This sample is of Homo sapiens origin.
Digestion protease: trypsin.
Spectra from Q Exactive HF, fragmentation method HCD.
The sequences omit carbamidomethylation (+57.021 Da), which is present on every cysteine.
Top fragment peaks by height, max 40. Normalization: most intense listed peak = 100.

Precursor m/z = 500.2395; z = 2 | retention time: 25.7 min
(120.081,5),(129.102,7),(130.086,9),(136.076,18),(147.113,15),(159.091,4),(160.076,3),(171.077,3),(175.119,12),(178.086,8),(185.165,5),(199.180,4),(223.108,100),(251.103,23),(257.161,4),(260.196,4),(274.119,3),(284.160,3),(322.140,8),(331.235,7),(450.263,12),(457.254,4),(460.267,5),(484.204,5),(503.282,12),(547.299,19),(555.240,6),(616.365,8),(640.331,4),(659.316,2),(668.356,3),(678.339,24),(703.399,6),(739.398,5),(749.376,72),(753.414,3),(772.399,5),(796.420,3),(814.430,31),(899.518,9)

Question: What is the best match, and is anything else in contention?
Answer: SYAMSWVR (99%)

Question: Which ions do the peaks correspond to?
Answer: Imm-Y 136.08, Imm-W 159.09, y1 175.12, a2 223.11, b2 251.10, y2-NH3 257.16, internal SW 274.12, b3 322.14, y3 460.27, y4 547.30, y5 678.34, y6 749.38